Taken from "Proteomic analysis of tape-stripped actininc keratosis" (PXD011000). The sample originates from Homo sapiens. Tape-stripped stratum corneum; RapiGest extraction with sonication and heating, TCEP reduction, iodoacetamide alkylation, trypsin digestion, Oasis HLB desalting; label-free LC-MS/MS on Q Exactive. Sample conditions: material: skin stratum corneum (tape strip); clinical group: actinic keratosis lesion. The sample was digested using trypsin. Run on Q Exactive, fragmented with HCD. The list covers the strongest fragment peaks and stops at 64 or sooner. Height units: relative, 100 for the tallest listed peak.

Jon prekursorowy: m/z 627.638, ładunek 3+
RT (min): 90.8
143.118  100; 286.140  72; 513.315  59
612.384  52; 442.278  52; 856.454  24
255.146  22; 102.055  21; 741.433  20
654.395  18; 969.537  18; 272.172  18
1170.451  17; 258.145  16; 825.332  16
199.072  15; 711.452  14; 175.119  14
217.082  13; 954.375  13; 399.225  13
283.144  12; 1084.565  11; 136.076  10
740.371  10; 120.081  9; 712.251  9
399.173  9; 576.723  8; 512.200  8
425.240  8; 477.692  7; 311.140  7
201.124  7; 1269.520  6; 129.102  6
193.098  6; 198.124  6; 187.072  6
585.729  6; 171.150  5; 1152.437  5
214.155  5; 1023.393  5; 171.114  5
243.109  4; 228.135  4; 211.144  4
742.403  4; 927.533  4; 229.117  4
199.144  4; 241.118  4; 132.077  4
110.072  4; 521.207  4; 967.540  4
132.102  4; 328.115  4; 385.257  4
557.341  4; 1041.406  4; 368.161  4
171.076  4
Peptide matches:
* (cam)-GQDHC(cam)GIESEVVAGIPR 50%
* GQDH(cam)C(cam)GIESEVVAGIPR 5%
Localization is not certain.
Measured neutral mass: 1879.892 Da
Explained peaks (first sequence):
* 143.118 = GI-CO internal
* 513.315 = y5
* 612.384 = y6
* 442.278 = y4
* 255.146 = y2-NH3
* 102.055 = immonium E
* 272.172 = y2
* 1170.451 = b10
* 825.332 = b7
* 199.072 = ES-H2O internal
* 711.452 = y7
* 175.119 = y1
* 217.082 = ES internal
* 954.375 = b8
* 399.225 = EVVA internal
* 712.251 = b6
* 576.723 = b10-H2O^2
* 512.200 = b9-H2O^2
* 477.692 = b8^2
* 201.124 = EV-CO internal
* 1269.520 = b11
* 585.729 = b10^2
* 171.150 = VV-CO internal
* 1152.437 = b10-H2O
* 1023.393 = b9-H2O
* 171.114 = GI internal
* 243.109 = b2
* 228.135 = VAG internal
* 211.144 = IP internal
* 927.533 = y9
* 229.117 = EV internal
* 199.144 = VV internal
* 110.072 = immonium H
* 521.207 = b9^2
* 328.115 = b5^2
* 385.257 = y3
* 1041.406 = b9